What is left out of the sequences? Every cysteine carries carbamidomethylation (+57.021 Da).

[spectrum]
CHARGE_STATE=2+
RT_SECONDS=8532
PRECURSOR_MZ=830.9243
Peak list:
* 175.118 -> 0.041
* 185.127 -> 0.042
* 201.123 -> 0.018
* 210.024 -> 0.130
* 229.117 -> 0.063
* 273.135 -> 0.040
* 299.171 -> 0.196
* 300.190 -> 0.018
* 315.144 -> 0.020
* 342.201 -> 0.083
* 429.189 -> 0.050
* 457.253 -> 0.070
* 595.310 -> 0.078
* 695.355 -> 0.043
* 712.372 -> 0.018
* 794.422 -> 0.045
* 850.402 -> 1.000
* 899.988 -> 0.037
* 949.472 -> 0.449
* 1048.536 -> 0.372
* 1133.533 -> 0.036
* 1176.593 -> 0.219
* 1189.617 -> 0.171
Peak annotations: 175.118 -> y1+ +R | 850.402 -> y8+ | 949.472 -> y9+ +V | 1048.536 -> y10+ +V | 1176.593 -> y11+ +Q | 185.127 -> b2+ +LA | 299.171 -> b3+ +N | 712.372 -> b6+ +WQV | 794.422 -> b7-NH3+ | 315.144 -> WQ internal | 429.189 -> NWQ internal
Top candidate: LANWQVVPAGTEGYR
Certainty: secure, 99%
PTMs: none
Formula: C75H113N21O22
Calculated mass: 1659.8369 Da
Error: -1.7 ppm
Bonds covered: 7 of 14
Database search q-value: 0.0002
Protein: Oxidoreductase with FAD/NAD(P)-binding domain (yhiN, Q88D74)
Taxon: Pseudomonas putida
Measured neutral mass: 1659.834 Da

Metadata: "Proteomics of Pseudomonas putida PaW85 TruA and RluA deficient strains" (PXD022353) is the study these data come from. The sample originates from Pseudomonas putida KT2440. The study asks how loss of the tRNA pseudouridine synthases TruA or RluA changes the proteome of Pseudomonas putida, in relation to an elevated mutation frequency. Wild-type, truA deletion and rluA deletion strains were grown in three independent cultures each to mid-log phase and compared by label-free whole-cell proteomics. The sample: strain: PaW85 (KT2440 isogenic); material: whole cells; genotype: wild type; medium: M9 glucose + casamino acids; time: mid-log phase. Peptides were produced with trypsin as the protease. MS instrument: LTQ Orbitrap XL.